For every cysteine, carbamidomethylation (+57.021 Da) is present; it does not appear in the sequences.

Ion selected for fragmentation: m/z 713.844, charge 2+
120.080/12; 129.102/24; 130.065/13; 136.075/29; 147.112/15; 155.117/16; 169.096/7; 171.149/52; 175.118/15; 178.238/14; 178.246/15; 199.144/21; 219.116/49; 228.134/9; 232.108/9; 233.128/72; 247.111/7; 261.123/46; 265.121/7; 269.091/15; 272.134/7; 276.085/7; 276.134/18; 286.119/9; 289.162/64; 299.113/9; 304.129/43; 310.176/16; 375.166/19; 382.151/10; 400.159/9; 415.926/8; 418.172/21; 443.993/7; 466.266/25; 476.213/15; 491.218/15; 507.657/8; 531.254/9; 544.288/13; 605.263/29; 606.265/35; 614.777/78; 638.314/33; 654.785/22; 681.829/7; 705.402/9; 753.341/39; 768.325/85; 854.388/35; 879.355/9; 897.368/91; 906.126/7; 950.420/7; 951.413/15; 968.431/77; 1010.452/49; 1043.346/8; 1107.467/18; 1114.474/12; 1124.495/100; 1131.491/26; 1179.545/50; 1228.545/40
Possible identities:
1. VVPYNTN[Deamidated]GDGVYK, 99%
PTMs: deamidation on N7
Elemental formula: C64H95N15O22
Monoisotopic mass: 1425.6776 Da
Share of listed intensity explained: 37%
Assigned peaks: 614.777 is y11++; 968.431 is y9; 171.149 is a2; 1228.545 is y11; 753.341 is y7; 854.388 is y8; 606.265 is y11-NH3++; 638.314 is y6; 136.075 is Y immonium; 1131.491 is y10; 466.266 is y4; 129.102 is y1-H2O; 199.144 is b2; 375.166 is internal PYN; 310.176 is y2; 476.213 is internal PYNT; 951.413 is y9-NH3; 147.112 is y1; 1114.474 is y10-NH3; 950.420 is y9-H2O

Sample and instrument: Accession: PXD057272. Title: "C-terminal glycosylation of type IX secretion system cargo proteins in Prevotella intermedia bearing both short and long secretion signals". The sample originates from Prevotella intermedia ATCC 25611 = DSM 20706. Conditions of this sample: strain: ATCC 25611; medium: brain-heart infusion and tryptic soy broth with hemin, vitamin K and cysteine; time: 24 h growth. The digesting enzyme was trypsin. Recorded with HCD fragmentation (instrument: Orbitrap Fusion Lumos).